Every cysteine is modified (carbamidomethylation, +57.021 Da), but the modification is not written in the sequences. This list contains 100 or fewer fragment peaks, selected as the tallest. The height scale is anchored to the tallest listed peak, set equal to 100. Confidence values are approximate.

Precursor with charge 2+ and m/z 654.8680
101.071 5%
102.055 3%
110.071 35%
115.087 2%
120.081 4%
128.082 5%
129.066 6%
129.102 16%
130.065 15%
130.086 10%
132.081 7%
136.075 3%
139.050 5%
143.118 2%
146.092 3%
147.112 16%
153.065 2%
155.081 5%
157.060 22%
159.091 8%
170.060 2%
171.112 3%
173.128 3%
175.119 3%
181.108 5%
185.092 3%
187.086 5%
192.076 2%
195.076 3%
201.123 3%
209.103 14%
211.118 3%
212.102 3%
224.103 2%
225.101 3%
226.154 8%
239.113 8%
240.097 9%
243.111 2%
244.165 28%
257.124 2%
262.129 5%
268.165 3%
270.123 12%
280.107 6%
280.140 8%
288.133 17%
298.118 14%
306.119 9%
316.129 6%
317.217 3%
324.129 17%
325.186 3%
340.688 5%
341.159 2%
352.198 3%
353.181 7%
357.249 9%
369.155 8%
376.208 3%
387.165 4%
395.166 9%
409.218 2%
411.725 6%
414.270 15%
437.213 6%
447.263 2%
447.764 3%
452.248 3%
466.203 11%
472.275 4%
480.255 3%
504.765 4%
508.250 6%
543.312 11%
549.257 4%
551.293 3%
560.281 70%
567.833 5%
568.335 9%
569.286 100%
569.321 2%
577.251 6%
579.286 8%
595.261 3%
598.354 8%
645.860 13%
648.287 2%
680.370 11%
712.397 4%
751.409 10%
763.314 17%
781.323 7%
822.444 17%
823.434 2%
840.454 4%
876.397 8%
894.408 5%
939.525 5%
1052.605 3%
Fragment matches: y1 +K at 147.112; y3 +GL at 317.217; y4 +P at 414.270; y6 +PS at 598.354; y7 +N at 712.397; y8 +Q at 840.454; y9 +V at 939.525; y10 +I at 1052.605; b2 +QQ at 257.124; y1-18 at 129.102; y1-17 at 130.086; y8-18 at 822.444; y8-17 at 823.434; y8-18^2 at 411.725; b2-18 at 239.113; b2-17 at 240.097; b3-18 at 352.198; b3-17 at 353.181; b4-17 at 452.248; a1 at 101.071; precursor-18^2 at 645.860
Candidates, best first: {"QQIVQNPSPGLK": "very strong"}
Mods: none
Molecular formula: C57H97N17O18
Calculated monoisotopic mass: 1307.7197 Da
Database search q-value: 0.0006
Neutral mass: 1307.721 Da
Order not shown by the fragments: P7-S8, G10-L11

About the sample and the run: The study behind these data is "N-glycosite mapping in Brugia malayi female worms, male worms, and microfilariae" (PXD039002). The analysed material came from Brugia malayi. Conditions of this sample: material: microfilariae; time: microfilariae; treatment: PNGase F deglycosylation in 18O water; extract: total tryptic peptides (no enrichment). Protease used: trypsin. MS/MS on Q Exactive, fragmentation by HCD.